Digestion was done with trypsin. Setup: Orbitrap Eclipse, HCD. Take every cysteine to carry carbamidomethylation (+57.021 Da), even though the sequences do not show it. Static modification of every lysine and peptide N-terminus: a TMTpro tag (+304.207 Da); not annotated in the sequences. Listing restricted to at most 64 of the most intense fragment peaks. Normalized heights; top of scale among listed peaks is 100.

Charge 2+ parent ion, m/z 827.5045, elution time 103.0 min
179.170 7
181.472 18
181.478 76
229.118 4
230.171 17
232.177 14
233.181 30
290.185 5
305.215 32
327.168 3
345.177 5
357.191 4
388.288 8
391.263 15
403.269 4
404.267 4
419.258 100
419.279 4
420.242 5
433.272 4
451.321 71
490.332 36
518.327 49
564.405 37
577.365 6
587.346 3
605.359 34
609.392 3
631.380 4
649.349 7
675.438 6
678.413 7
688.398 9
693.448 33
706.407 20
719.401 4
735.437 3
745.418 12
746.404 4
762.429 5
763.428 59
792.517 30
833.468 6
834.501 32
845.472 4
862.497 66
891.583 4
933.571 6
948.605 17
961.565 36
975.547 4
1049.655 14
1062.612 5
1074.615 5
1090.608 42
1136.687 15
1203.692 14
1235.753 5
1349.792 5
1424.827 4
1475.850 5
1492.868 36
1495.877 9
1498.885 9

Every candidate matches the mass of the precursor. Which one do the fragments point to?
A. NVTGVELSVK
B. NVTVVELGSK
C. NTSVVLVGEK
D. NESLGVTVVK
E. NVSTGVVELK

Option E. Compare the matched b and y ions: 6 for A, 6 for B, 6 for C, 4 for D and 18 for E.

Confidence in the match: 0.99
Assigned peaks:
229.118: internal-VE
305.215: intact tag
345.177: internal-VSTG
391.263: a1
419.258: b1
451.321: y1
490.332: a2
518.327: b2
564.405: y2
577.365: a3
587.346: b3-H2O
605.359: b3
675.438: y3-H2O
678.413: a4
688.398: b4-H2O
693.448: y3
706.407: b4
735.437: a5
745.418: b5-H2O
746.404: b5-NH3
763.428: b5
792.517: y4
834.501: a6
845.472: b6-NH3
862.497: b6
891.583: y5
933.571: a7
948.605: y6
961.565: b7
1049.655: y7
1062.612: a8
1090.608: b8
1136.687: y8
1203.692: b9
1235.753: y9